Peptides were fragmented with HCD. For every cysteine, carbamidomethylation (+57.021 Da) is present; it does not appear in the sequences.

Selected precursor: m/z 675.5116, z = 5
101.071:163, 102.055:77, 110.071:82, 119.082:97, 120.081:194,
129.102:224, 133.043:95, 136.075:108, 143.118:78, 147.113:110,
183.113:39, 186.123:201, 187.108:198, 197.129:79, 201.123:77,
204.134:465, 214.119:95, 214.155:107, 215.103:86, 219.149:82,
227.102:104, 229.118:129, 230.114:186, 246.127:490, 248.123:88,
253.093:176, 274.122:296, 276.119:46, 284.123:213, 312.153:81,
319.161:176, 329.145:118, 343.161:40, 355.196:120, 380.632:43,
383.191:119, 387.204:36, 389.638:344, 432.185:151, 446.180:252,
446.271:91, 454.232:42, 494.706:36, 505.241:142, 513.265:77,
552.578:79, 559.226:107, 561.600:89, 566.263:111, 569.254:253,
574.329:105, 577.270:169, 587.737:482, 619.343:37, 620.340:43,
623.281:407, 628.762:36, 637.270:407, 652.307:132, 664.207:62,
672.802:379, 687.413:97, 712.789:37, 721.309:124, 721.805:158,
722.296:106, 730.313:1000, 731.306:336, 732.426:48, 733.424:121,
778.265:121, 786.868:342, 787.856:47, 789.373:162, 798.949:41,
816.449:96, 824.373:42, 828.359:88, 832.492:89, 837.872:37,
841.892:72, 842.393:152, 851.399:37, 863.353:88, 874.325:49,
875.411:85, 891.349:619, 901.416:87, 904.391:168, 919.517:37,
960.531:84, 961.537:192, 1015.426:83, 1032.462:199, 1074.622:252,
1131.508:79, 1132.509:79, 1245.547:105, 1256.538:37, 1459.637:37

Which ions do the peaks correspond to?
147.11 (y1+ +K) | 204.13 (y2+ +G) | 319.16 (y3+ +D) | 505.24 (y4+ +W) | 652.31 (y5+ +F) | 789.37 (y6+ +H) | 904.39 (y7+ +D) | 1032.46 (y8+ +Q) | 1131.51 (y9+ +V) | 566.26 (y9++) | 1245.55 (y10+ +N) | 623.28 (y10++) | 1459.64 (y12+ +DV) | 786.87 (y13++ +I) | 253.09 (b2+ +DH) | 778.27 (b6+) | 389.64 (b6++) | 891.35 (b7+ +L) | 446.18 (b7++) | 494.71 (b8++ +P) | 559.23 (b9++ +E) | 587.74 (b10++ +G) | 637.27 (b11++ +V) | 730.31 (b13++ +AD) | 129.10 (y1-H2O+) | 186.12 (y2-H2O+) | 187.11 (y2-NH3+) | 1015.43 (y8-NH3+) | 841.89 (y14-H2O++) | 842.39 (y14-NH3++) | 380.63 (b6-H2O++) | 874.33 (b7-NH3+) | 628.76 (b11-NH3++) | 721.31 (b13-H2O++) | 828.36 (b15-H2O++) | 863.35 (a7+) | 201.12 (internal DL-CO) | 214.12 (internal VN) | 215.10 (internal DV) | 227.10 (internal PE) | 229.12 (internal DL) | 230.11 (internal TQ) | 284.12 (internal PEG) | 329.15 (internal DVN) | 343.16 (internal VQD) | 383.19 (internal PEGV) | 454.23 (internal NLPE) | 569.25 (internal PEGVAD) | 101.07 (Imm-Q) | 102.06 (Imm-E) | 110.07 (Imm-H) | 120.08 (Imm-F) | 133.04 (Imm-C(cam)) | 721.81 (b13-H2O++ iso1) | 1132.51 (y9+ iso1)

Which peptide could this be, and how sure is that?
{"DHNCHNLPEGVADLTQIDVNVQDHFWDGK": 0.99}

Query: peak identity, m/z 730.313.
That's b13++ at m/z 730.313, in other words the first 13 residues (DHNCHNLPEGVAD), charge 2+.

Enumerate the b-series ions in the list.
b2, b6, b7, b8, b9, b10, b11 and b13.

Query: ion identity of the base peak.
mz=730.313; ion=b13++; description=the first 13 residues (DHNCHNLPEGVAD), charge 2+

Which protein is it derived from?
Scrapie-responsive protein 1 (SCRG1, O75711), residues 35 to 63.